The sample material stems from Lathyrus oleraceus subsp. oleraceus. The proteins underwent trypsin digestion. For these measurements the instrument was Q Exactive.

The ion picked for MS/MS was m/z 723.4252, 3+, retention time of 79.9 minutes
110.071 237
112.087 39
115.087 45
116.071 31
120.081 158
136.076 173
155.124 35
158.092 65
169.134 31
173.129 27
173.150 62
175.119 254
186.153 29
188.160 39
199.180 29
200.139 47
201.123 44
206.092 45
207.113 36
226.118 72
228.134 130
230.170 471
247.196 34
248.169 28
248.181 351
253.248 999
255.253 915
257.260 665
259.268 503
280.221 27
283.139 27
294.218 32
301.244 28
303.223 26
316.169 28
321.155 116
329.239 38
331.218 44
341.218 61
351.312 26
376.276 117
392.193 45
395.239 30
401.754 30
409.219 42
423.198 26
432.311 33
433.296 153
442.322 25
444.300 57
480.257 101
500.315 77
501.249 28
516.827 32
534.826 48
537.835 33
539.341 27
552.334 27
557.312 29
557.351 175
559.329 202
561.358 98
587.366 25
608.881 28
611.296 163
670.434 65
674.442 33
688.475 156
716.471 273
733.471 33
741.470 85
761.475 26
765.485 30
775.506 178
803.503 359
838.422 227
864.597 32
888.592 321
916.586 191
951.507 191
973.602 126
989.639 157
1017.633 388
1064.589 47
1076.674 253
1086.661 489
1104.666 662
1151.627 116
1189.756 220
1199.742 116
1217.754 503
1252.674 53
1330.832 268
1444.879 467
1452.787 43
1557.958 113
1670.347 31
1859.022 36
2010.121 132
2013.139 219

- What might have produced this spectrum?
  [+229.1629]-K[+229.1629]ESLTSLLNLMAAYR 99%

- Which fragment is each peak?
  112.087 immonium R-NH3; 136.076 immonium Y; 158.092 y1-NH3; 173.129 internal-SL-CO; 175.119 y1; 200.139 internal-LN-CO; 201.123 internal-SL; 228.134 internal-LN; 230.170 intact tag; 294.218 b1²⁺; 316.169 internal-LMA; 321.155 y2-NH3; 341.218 internal-LLN; 392.193 y3-NH3; 409.219 y3; 480.257 y4; 500.315 b5-H2O²⁺; 611.296 y5; 688.475 a2; 716.471 b2; 775.506 a3; 803.503 b3; 838.422 y7; 888.592 a4; 916.586 b4; 951.507 y8; 989.639 a5; 1017.633 b5; 1064.589 y9; 1076.674 a6; 1086.661 b6-H2O; 1104.666 b6; 1151.627 y10; 1189.756 a7; 1199.742 b7-H2O; 1217.754 b7; 1252.674 y11; 1330.832 b8; 1444.879 b9; 1452.787 y13; 1557.958 b10

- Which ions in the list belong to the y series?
  y1, y3, y4, y5, y7, y8, y9, y10, y11 and y13.

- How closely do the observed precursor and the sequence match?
  Calculated m/z 723.4220 implies an error of +4.5 ppm.

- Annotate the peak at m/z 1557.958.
  m/z 1557.958 corresponds to b10, i.e. the first 10 residues (KESLTSLLNL), charge 1+.